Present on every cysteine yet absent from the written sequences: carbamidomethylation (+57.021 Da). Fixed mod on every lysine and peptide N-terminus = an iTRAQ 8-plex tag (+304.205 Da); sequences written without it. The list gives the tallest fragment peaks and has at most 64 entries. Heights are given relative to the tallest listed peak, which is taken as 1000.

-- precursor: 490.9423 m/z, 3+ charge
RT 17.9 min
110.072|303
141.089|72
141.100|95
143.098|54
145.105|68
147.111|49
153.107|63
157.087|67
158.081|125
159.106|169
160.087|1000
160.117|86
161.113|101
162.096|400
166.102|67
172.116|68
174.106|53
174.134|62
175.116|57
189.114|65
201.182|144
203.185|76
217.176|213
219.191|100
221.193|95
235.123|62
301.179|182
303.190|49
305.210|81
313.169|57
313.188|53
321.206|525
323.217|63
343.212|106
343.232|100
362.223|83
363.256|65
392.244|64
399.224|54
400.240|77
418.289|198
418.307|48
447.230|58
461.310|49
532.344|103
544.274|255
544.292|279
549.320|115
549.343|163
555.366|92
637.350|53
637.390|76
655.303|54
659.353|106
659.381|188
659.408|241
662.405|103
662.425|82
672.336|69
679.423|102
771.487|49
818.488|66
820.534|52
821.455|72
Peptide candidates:
  IMIHQPSGGAR [very high]
Monoisotopic mass: 1469.8080 Da
Matched intensity: 18%
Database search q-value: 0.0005
From protein: ATP-dependent Clp protease proteolytic subunit, mitochondrial (Clpp, O88696)
Location: 171-181
Organism: Mus musculus
Residues the ladder does not order: S7-A10
Assignments: {"imm. H": 110.072, "y1": 175.116, "tag ion": 305.210, "b4++": 400.240, "b1": 418.289, "y5": 447.230, "y6": 544.292, "b2": 549.343, "y7-NH3": 655.303, "b3": 662.425, "y7": 672.336}

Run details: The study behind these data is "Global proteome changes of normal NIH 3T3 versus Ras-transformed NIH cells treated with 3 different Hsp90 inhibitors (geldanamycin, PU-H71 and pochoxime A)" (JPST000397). Sample: Mus musculus. Sample details: material: cultured fibroblast cells; time: 24 h treatment; medium: DMEM with 10% fetal bovine serum; mixed in run: normal NIH-3T3 and Ras-transformed NIH-3T3 cells treated with vehicle (DMSO), geldanamycin, PU-H71 or pochoxime A. Digestion: trypsin. The spectra were recorded on TripleTOF 5600.